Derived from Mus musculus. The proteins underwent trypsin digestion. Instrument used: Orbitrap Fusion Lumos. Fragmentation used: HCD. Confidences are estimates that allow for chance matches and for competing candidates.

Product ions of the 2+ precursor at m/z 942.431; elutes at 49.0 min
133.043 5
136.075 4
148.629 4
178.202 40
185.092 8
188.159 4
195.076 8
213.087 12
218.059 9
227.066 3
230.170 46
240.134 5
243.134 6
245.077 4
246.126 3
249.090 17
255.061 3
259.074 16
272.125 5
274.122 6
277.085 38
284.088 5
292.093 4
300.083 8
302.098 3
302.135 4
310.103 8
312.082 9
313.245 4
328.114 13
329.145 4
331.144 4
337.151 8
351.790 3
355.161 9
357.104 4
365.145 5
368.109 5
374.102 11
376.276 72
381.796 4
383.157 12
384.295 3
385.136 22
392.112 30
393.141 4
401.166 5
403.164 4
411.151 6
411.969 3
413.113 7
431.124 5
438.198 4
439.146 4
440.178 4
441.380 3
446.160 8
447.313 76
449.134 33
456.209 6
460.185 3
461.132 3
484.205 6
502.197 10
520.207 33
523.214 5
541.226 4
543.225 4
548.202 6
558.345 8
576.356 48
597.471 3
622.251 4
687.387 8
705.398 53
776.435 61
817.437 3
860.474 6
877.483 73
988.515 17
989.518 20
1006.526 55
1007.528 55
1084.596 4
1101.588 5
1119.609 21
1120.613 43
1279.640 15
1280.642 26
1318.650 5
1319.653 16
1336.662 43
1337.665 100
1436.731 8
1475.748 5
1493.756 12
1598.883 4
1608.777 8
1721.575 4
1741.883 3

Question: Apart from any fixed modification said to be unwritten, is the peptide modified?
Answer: Yes, it bears oxidation on M1, carbamidomethylation on C7 and a TMT 6/10/11-plex tag on K15.

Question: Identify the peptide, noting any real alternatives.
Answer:
1. M[Oxidation]EDGVGC[Carbamidomethyl]LETAEEAK[TMT6plex]: 0.99

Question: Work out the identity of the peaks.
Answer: immonium C(cam) at 133.043; b2-CH4SO at 213.087; GC[Carbamidomethyl] internal at 218.059; ED-H2O internal at 227.066; tag ion at 230.170; LE internal at 243.134; ED internal at 245.077; C[Carbamidomethyl]L-CO internal at 246.126; a2 at 249.090; b2-H2O at 259.074; DGV internal at 272.125; C[Carbamidomethyl]L internal at 274.122; b2 at 277.085; EDG-H2O internal at 284.088; EDG internal at 302.098; ETA internal at 302.135; b3-CH4SO at 328.114; DGVG internal at 329.145; GC[Carbamidomethyl]L internal at 331.144; b3-H2O at 374.102; y1 at 376.276; b4-CH4SO at 385.136; b3 at 392.112; EDGV internal at 401.166; C[Carbamidomethyl]LE internal at 403.164; b4-H2O at 431.124; y2 at 447.313; b4 at 449.134; GC[Carbamidomethyl]LE internal at 460.185; b5-CH4SO at 484.205; a5 at 520.207; b6-CH4SO at 541.226; b5 at 548.202; y3-H2O at 558.345; y3 at 576.356; y4-H2O at 687.387; y4 at 705.398; y5 at 776.435; y6 at 877.483; y7-H2O at 988.515; y7-H2O+i at 989.518; y7 at 1006.526; y7+i at 1007.528; y8 at 1119.609; y9 at 1279.640; y10-H2O at 1318.650; y10 at 1336.662

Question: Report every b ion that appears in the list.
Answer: b2, b3, b4 and b5.

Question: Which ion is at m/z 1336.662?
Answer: m/z 1336.662 is assigned as y10, that is, the last 10 residues (GCLETAEEAK), charge 1+.

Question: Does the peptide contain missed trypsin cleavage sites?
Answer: There are none.